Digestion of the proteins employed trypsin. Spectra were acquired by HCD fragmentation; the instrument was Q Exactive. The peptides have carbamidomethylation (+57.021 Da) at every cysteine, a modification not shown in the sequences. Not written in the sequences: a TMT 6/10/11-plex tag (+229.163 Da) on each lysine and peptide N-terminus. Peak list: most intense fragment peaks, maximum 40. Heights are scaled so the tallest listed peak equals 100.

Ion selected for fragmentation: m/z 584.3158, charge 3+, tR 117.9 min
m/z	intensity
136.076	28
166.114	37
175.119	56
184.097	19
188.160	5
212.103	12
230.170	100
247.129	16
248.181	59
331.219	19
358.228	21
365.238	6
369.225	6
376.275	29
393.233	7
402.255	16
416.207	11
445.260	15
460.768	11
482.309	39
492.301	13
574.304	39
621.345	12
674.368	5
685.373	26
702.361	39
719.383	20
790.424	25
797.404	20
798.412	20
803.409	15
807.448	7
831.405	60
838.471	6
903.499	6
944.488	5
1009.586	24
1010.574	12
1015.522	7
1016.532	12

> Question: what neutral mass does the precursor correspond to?
First m/z − 1.00728, then × 3: 1749.926 Da.

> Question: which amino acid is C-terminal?
R (arginine).

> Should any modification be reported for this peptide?
No modifications to list.

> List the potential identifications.
- QSEQELAYLERR (99%)

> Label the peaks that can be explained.
m/z 136.076: imm(Y)
m/z 166.114: y2++
m/z 175.119: y1
m/z 230.170: cleaved tag
m/z 331.219: y2
m/z 358.228: b1
m/z 445.260: b2
m/z 460.768: y7++
m/z 574.304: b3
m/z 674.368: a4
m/z 702.361: b4
m/z 719.383: y5-NH3
m/z 790.424: y6-NH3
m/z 803.409: a5
m/z 807.448: y6
m/z 831.405: b5
m/z 903.499: y7-NH3
m/z 944.488: b6
m/z 1015.522: b7

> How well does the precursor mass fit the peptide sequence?
Since the calculated m/z is 584.3144, the error works out to +2.5 ppm.

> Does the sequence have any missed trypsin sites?
n = 1; after R11.

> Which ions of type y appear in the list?
y1, y2, y6 and y7.